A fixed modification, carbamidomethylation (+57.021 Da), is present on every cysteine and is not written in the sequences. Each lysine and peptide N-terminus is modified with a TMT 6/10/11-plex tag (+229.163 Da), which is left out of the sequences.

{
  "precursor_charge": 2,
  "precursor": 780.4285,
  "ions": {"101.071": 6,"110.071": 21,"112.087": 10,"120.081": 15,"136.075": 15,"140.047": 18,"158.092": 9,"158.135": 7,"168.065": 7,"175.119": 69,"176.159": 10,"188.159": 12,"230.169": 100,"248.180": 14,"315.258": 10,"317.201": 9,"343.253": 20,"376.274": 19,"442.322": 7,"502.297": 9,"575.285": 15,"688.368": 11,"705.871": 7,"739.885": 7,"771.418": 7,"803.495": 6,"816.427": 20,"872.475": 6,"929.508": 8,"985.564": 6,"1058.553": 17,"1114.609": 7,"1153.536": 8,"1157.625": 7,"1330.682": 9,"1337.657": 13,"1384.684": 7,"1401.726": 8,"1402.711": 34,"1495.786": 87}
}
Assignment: SEEIQIEVVER
Match confidence: confident, 99%
Molecular formula: C64[13C]4H115N16[15N]O24
Mass error: +1.2 ppm
Matched intensity: 47%
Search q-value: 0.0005
Taxon: Nematostella vectensis
Residues whose order the peaks leave open: V9-E10
Fragment assignments: Imm-Q 101.071 | Imm-R-NH3 112.087 | y1-NH3 158.092 | y1 175.119 | intact tag 230.169 | b1 317.201 | y4 502.297 | b3 575.285 | b4 688.368 | prec-H2O++ 771.418 | b5 816.427 | y7 872.475 | b6 929.508 | y8 985.564 | b7 1058.553 | y9 1114.609 | b8 1157.625

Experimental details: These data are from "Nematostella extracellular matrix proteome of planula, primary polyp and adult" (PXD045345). The biological source of the sample is Nematostella vectensis. The sample: material: decellularized mesoglea (extracellular matrix). Digest: trypsin. Tandem mass spectra were obtained on Q Exactive.